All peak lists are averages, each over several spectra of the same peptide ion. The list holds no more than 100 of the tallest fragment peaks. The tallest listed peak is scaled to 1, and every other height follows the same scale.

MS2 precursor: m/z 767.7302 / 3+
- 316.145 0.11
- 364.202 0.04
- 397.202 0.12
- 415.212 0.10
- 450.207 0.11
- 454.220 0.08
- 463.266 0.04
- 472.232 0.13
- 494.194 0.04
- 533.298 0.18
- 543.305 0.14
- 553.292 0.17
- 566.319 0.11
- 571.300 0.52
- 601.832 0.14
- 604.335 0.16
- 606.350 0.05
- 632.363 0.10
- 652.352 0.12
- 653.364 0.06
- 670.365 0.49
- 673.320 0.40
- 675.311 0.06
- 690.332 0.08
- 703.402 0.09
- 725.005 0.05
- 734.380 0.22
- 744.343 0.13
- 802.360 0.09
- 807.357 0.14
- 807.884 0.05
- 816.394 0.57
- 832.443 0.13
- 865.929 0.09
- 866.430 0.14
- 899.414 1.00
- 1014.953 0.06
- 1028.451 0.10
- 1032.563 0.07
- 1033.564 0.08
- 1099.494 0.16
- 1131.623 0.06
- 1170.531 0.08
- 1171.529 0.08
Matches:
1) VDTVGVVPPPAVAAEPEPSYAVH (0.99)
Modified residues: none | Elemental formula: C105H161N25O33 | Calculated monoisotopic mass: 2300.1689 Da | Intensity explained: 76% | Stretches of unproven order: V1-T3, P8-A11, P18-H23
Marked peaks: y8 = 899.414, y16²⁺ = 816.394, b6 = 571.300, b7 = 670.365, y6 = 673.320, int(PPPAVA) = 533.298, b6-H2O = 553.292, y10 = 1099.494, a6 = 543.305, y17²⁺ iso1 = 866.430, b5 = 472.232, b4-H2O = 397.202, b7-H2O = 652.352, b3 = 316.145, y8²⁺ = 450.207, b4 = 415.212, y9 = 1028.451, y7 = 802.360, y17²⁺ = 865.929, b5-H2O = 454.220, b11 iso1 = 1033.564, y11 iso1 = 1171.529, y11 = 1170.531, b11 = 1032.563, b12 = 1131.623, b7-H2O iso1 = 653.364

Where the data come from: Sample species: Zea mays. Fragmentation used: CID.